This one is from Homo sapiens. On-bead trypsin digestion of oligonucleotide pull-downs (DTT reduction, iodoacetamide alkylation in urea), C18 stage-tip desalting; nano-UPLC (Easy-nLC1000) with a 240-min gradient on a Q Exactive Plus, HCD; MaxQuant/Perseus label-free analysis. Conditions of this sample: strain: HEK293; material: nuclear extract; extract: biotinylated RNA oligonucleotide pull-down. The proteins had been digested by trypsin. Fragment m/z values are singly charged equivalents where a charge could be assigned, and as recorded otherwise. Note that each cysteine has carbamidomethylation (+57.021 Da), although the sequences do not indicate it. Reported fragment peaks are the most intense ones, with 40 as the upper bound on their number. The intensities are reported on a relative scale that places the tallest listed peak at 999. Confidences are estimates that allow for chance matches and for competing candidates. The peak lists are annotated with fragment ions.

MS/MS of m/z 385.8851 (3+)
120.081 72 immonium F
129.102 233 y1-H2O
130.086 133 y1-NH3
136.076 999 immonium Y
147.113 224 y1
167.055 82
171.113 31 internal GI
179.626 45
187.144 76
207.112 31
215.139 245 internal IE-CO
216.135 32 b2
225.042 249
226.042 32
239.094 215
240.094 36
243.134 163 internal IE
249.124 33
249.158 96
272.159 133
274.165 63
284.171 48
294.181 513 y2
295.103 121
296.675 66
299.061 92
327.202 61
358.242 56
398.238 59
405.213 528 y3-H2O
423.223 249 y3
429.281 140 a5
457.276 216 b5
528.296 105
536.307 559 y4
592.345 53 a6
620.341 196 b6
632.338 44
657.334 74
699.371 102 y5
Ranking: {"SKGIAYIEFK": "secure"}
Modifications: none | Formula: C55H86N12O15 | Bonds covered: 6 of 9 | Protein: Nucleolin (NCL, P19338) | Location: 428-437 | Stretches of unproven order: S1-K2, G3-A5